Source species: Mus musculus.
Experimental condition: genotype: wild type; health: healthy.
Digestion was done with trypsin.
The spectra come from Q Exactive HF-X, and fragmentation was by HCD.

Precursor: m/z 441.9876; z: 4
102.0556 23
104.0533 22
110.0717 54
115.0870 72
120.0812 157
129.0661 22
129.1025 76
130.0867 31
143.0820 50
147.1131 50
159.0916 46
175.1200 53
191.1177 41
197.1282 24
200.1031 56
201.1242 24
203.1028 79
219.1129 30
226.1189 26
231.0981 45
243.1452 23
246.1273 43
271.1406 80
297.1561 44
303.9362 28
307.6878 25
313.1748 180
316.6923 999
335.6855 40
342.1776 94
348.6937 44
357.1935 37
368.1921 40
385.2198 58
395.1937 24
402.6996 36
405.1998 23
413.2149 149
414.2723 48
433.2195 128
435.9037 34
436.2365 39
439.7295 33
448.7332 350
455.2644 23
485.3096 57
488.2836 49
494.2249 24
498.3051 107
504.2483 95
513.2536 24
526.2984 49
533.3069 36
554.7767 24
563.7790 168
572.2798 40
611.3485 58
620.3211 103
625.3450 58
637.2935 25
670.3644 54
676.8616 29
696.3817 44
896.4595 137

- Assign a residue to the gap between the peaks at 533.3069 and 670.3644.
  Observed difference: 137.0575. Matching residue: histidine (H). Residue mass: 137.0589.

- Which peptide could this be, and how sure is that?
  AAGAAAIITEPEHTKER (prob. 99%)

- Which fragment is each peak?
  175.1200 [y1], 533.3069 [y4], 670.3644 [y5], 335.6855 [y5^2+], 896.4595 [y7], 448.7332 [y7^2+], 513.2536 [y8^2+], 563.7790 [y9^2+], 620.3211 [y10^2+], 676.8616 [y11^2+], 143.0820 [b2], 200.1031 [b3], 271.1406 [b4], 342.1776 [b5], 413.2149 [b6], 526.2984 [b7], 439.7295 [y7-H2O^2+], 504.2483 [y8-H2O^2+], 554.7767 [y9-H2O^2+], 115.0870 [a2], 243.1452 [a4], 385.2198 [a6], 498.3051 [a7], 102.0556 [immonium E], 110.0717 [immonium H]